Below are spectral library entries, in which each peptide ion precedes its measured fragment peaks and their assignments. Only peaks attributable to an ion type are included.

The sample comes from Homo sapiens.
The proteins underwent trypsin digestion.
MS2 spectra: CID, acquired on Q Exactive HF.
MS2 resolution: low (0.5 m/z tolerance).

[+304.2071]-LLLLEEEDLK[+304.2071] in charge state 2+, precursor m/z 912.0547
418.19 32 b1
451.27 39 y1
564.36 97 y2
644.38 25 b3
679.39 38 y3
757.40 49 b4
886.59 37 b5
903.09 100 p-H2O++
937.43 26 y5
1066.51 75 y6
1179.66 25 y7
1259.66 73 b8
1260.63 25 b8 isotope
1292.61 39 y8
1372.67 24 b9
Match confidence: 0.99

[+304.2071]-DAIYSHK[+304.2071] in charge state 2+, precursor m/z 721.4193
420.26 100 b1
421.15 31 b1 isotope
451.32 95 y1
452.30 26 y1 isotope
491.29 44 b2
492.21 16 b2 isotope
576.23 15 a3
588.45 49 y2
604.40 76 b3
657.29 12 y3-H2O
675.36 51 y3
767.38 33 b4
837.49 14 b5-NH3
838.46 54 y4
854.45 27 b5
973.39 12 b6-H2O
991.46 13 b6
1022.63 37 y6
Match confidence: 0.99

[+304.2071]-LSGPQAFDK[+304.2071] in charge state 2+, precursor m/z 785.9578
390.32 22 a1
418.28 58 b1
419.28 7 b1 isotope
451.30 100 y1
452.24 12 y1 isotope
505.32 30 b2
506.26 5 b2 isotope
544.36 6 b3-H2O
562.42 23 b3
566.36 30 y2
567.38 4 y2 isotope
713.42 30 y3
714.37 5 y3 isotope
759.55 7 a5
777.06 42 p-H2O++
858.48 27 b6
859.42 8 b6 isotope
1005.59 23 b7
1006.52 7 b7 isotope
1009.56 33 y6
1010.49 10 y6 isotope
1066.56 40 y7
1067.59 12 y7 isotope
1120.56 97 b8
1121.52 28 b8 isotope
1153.59 89 y8
1154.58 22 y8 isotope
Match confidence: 0.99

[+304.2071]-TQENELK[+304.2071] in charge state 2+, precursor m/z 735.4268
406.34 15 b1
451.31 62 y1
452.32 9 y1 isotope
534.30 10 b2
564.38 32 y2
565.38 5 y2 isotope
635.32 6 a3
663.37 26 b3
675.40 8 y3-H2O
693.43 13 y3
726.65 100 p-H2O++
777.40 13 b4
807.52 27 y4
906.46 47 b5
907.39 6 b5 isotope
918.44 6 y5-H2O
936.50 13 y5
1019.51 48 b6
1020.49 8 b6 isotope
1047.50 7 y6-NH3
1064.62 19 y6
Match confidence: 0.95

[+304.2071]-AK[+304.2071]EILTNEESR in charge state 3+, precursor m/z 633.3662
262.20 37 y2
348.34 9 a1
376.20 9 b1
469.40 44 b3++
520.12 15 y4
525.91 26 b4++
624.16 21 b6-H2O++
627.81 21 p-H2O+++
735.28 9 y6
754.67 33 b8++
819.12 100 b9++
848.37 20 y7
849.44 12 y7 isotope
862.37 33 b10++
961.47 12 y8
962.42 9 y8 isotope
Match confidence: 0.99